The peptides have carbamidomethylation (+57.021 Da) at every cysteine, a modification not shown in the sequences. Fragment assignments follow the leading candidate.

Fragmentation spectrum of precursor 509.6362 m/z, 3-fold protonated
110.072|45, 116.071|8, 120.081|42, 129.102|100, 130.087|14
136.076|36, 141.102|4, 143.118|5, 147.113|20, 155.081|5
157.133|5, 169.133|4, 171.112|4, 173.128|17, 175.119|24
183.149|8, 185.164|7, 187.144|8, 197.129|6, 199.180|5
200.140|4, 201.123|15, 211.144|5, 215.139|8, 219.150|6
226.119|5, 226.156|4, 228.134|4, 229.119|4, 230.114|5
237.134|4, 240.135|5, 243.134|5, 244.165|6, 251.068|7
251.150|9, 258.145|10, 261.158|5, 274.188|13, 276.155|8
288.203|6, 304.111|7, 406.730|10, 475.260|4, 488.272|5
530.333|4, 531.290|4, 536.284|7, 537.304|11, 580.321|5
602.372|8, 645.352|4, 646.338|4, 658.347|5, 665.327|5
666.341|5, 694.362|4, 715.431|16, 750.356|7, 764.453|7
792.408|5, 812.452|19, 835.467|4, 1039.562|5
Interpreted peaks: y1-H2O = 129.102, immonium F = 120.081, y1 = 147.113, y7 = 812.452, y1-NH3 = 130.087, int(PPKVD) = 537.304, y2-H2O = 258.145, y7^2+ = 406.730, y2 = 276.155, b6 = 602.372, int(PPKVDE) = 666.341, int(GGL) = 228.134
Peptide call: KLFVGGLPPKVDEK [90%]
Mods: none
Molecular formula: C72H119N17O19
Calculated monoisotopic mass: 1525.8868 Da
Precursor error: -0.0 ppm
Bond coverage: 4 of 13
Neutral mass: 1525.887 Da

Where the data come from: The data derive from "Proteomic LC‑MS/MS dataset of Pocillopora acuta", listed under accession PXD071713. The specimen is from Pocillopora acuta. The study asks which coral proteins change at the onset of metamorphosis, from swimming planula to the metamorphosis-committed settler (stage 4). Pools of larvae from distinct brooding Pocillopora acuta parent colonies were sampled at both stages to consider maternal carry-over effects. Proteins were proteolysed with trypsin. The fragmentation method was HCD, and the measurements were made on Q Exactive HF.